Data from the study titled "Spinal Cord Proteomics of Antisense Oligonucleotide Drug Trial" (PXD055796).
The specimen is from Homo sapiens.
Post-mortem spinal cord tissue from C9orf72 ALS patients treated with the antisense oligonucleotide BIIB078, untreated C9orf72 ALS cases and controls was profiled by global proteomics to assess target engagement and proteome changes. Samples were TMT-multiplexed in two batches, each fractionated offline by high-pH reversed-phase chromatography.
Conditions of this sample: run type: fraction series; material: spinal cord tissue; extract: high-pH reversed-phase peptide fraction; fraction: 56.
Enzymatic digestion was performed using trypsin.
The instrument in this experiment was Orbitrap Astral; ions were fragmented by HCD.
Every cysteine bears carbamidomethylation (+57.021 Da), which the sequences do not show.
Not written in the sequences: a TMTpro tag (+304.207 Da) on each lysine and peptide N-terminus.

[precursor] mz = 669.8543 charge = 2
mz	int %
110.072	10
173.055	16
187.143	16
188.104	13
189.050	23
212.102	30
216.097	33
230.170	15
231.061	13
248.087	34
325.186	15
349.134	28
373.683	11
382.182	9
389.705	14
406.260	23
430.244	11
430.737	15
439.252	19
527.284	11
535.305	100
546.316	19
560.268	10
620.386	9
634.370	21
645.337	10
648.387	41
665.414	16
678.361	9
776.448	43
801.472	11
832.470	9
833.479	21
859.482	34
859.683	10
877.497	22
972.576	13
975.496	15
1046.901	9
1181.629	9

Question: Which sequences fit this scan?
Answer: TELQTITND [99%]

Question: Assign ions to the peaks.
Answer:
mz,ion
248.087,y2
349.134,y3
406.260,b1
535.305,b2
648.387,b3
776.448,b4
877.497,b5
231.061,y2-NH3
859.482,b5-H2O
972.576,b6-H2O
620.386,a3
188.104,int(TN-CO)
216.097,int(TN)

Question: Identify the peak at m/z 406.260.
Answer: The peak at m/z 406.260 belongs to b1, i.e. the first residue (T), charge 1+.

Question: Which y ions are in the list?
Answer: y2 and y3.